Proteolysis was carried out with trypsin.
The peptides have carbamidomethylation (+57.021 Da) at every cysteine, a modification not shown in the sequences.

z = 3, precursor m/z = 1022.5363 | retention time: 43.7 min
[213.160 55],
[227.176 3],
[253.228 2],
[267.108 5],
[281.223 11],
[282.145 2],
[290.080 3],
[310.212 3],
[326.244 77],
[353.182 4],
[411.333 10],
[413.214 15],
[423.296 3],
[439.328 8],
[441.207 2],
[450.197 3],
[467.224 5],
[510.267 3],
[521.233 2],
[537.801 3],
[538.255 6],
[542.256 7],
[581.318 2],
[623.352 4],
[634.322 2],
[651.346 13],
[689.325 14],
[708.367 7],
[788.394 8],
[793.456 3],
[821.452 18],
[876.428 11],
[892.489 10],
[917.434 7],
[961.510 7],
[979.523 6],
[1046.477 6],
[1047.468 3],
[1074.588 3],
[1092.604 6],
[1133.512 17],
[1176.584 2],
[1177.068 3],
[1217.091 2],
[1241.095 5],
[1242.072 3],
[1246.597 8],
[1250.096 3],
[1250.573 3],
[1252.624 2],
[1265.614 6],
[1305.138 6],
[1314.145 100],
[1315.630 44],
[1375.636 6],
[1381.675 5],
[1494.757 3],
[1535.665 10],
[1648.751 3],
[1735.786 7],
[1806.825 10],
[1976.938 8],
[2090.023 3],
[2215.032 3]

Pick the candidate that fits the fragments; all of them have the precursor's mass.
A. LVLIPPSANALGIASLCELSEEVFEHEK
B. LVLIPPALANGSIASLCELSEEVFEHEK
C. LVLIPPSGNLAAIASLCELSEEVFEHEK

The answer is A. Counting the matched b and y ions gives 21 for A, 19 for B and 19 for C.

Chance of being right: 99%
Interpreted peaks: 413.214 (y3), 542.256 (y4), 689.325 (y5), 788.394 (y6), 917.434 (y7), 1046.477 (y8), 1133.512 (y9), 1246.597 (y10), 1375.636 (y11), 1535.665 (y12), 1648.751 (y13), 1735.786 (y14), 1806.825 (y15), 1976.938 (y17), 2090.023 (y18), 1217.091 (y22++), 1265.614 (y23++), 1314.145 (y24++), 213.160 (b2), 326.244 (b3), 439.328 (b4), 1305.138 (y24-H2O++), 411.333 (a4), 227.176 (int LI), 267.108 (int EH), 282.145 (int PPS), 290.080 (int CE), 353.182 (int PPSA), 423.296 (int VLIP), 441.207 (int PSANA), 467.224 (int PPSAN)